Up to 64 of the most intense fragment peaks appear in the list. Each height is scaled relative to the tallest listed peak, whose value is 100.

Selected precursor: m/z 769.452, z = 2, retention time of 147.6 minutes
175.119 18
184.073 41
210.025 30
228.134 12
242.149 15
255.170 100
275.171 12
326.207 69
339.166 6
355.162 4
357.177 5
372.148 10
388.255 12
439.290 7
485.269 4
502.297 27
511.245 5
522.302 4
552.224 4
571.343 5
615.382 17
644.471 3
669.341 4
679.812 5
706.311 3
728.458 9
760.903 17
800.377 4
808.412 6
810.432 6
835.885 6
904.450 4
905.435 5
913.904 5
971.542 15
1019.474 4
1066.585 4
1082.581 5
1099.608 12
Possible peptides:
1. (+27.99)-IIAIQNEILNLQK - 90%
Mods: formylation on the N-terminus
Molecular formula: C69H120N18O21
Explained intensity: 65%
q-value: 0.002
Taxon: Salmo salar
Neutral mass: 1536.889 Da
Assignments: b2 (255.170), b3 (326.207), y4 (502.297), y5 (615.382), internal-IQ (242.149), y8 (971.542), internal-LN (228.134), y2 (275.171), y3 (388.255), y9 (1099.608), internal-QNE (372.148), y6 (728.458), b4 (439.290), b7 (810.432), internal-NEI-H2O (339.166), internal-NEI (357.177), y9-NH3 (1082.581), y4-NH3 (485.269)

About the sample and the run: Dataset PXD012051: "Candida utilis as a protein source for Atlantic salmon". The sample was sourced from Salmo salar. The sample: material: blood plasma. The peptides result from digestion with trypsin. Instrument of acquisition: Q Exactive.